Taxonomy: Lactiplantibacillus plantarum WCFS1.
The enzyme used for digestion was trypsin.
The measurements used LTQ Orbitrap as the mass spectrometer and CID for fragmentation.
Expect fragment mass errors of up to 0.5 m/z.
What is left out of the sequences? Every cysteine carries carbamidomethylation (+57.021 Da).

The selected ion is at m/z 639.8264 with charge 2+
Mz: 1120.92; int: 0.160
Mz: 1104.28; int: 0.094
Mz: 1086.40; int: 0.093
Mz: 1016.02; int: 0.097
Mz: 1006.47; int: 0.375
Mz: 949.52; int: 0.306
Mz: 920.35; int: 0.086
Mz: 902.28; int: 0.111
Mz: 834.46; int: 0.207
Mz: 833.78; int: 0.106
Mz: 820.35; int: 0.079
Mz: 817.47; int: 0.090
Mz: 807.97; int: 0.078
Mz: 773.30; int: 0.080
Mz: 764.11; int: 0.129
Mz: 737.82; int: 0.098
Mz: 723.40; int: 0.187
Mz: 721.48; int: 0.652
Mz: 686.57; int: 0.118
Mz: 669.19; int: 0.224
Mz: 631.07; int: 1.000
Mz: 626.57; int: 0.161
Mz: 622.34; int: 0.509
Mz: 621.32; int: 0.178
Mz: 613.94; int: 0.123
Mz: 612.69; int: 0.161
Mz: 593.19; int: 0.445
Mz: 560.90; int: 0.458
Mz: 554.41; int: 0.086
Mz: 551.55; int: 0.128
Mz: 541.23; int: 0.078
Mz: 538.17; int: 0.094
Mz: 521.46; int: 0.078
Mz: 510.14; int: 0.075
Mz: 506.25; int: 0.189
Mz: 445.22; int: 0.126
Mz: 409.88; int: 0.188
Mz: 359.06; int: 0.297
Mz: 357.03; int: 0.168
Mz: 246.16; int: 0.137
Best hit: SANGDIQSFLAR (prob. 0.99)
PTMs: none
Calculated monoisotopic mass: 1277.6364 Da
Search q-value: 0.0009
Protein's organism: Lactiplantibacillus plantarum
Stretches of unproven order: S1-A2, A11-R12
Peak labels:
Mz: 1120.92; int: 0.160; annotation: ?
Mz: 1104.28; int: 0.094; annotation: ?
Mz: 1086.40; int: 0.093; annotation: b(11)-H2O
Mz: 1016.02; int: 0.097; annotation: ?
Mz: 1006.47; int: 0.375; annotation: y(9)
Mz: 949.52; int: 0.306; annotation: y(8)
Mz: 920.35; int: 0.086; annotation: b(9)
Mz: 902.28; int: 0.111; annotation: b(9)-H2O
Mz: 834.46; int: 0.207; annotation: y(7)
Mz: 833.78; int: 0.106; annotation: ?
Mz: 820.35; int: 0.079; annotation: ?
Mz: 817.47; int: 0.090; annotation: y(7)-NH3
Mz: 807.97; int: 0.078; annotation: ?
Mz: 773.30; int: 0.080; annotation: b(8)
Mz: 764.11; int: 0.129; annotation: ?
Mz: 737.82; int: 0.098; annotation: ?
Mz: 723.40; int: 0.187; annotation: ?
Mz: 721.48; int: 0.652; annotation: y(6)
Mz: 686.57; int: 0.118; annotation: ?
Mz: 669.19; int: 0.224; annotation: b(7)-NH3
Mz: 631.07; int: 1.000; annotation: precursor-H2O++
Mz: 626.57; int: 0.161; annotation: ?
Mz: 622.34; int: 0.509; annotation: ?
Mz: 621.32; int: 0.178; annotation: ?
Mz: 613.94; int: 0.123; annotation: ?
Mz: 612.69; int: 0.161; annotation: ?
Mz: 593.19; int: 0.445; annotation: y(5)
Mz: 560.90; int: 0.458; annotation: y(10)++
Mz: 554.41; int: 0.086; annotation: ?
Mz: 551.55; int: 0.128; annotation: ?
Mz: 541.23; int: 0.078; annotation: b(6)-NH3
Mz: 538.17; int: 0.094; annotation: ?
Mz: 521.46; int: 0.078; annotation: ?
Mz: 510.14; int: 0.075; annotation: ?
Mz: 506.25; int: 0.189; annotation: y(4)
Mz: 445.22; int: 0.126; annotation: b(5)
Mz: 409.88; int: 0.188; annotation: ?
Mz: 359.06; int: 0.297; annotation: y(3)
Mz: 357.03; int: 0.168; annotation: ?
Mz: 246.16; int: 0.137; annotation: y(2)